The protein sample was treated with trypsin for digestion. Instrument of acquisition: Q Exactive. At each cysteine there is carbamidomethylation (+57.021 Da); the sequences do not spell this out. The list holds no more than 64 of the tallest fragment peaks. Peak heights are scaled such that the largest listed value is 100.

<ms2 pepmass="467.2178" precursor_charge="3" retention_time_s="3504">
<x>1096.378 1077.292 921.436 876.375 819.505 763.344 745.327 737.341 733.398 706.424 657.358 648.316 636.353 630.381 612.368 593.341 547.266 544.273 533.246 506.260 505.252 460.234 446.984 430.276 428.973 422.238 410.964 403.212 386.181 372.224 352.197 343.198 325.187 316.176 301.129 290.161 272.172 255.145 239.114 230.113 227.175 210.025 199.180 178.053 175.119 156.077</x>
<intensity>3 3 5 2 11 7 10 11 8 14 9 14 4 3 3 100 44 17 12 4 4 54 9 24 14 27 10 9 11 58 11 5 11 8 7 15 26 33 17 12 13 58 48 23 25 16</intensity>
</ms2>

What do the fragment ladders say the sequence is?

The precursor, m/z 467.2178 with charge state 3+, has neutral mass 1398.632 Da.

y ions read from the C-terminal end; the starting point is water plus a proton (19.018):
y1 175.119: +156.101 = R
y2 272.172: +97.053 = P
y3 403.212: +131.040 = M
y4 460.234: +57.022 = G
y5 547.266: +87.032 = S
y6 648.316: +101.050 = T
y7 763.344: +115.028 = D
How far from the last y ion to MH+? 636.29 = an unread stretch

b fragments, read from the N-terminus, starting with one proton (1.007):
b(n) 343.198: +342.191 = tentatively R + W, order unknown
b(n) 506.260: +163.062 = Y

From b 506.260, y 763.344 and the neutral mass: 131.04 = M

Combined: (342.191 Da)YMDTSGMPR. These steps give only the mass of each gap.

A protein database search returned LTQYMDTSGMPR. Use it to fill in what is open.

LTQ accounts for the 342.191 gap (calc. 342.190).
Calculated mass 1398.627 Da; observed 1398.632 Da.

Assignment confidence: 99%
Matched peaks: [(175.119, "y1"), (255.145, "y2-NH3"), (272.172, "y2"), (325.187, "b3-H2O"), (343.198, "b3"), (403.212, "y3"), (460.234, "y4"), (506.260, "b4"), (547.266, "y5"), (648.316, "y6"), (745.327, "y7-H2O"), (763.344, "y7"), (876.375, "y8-H2O")]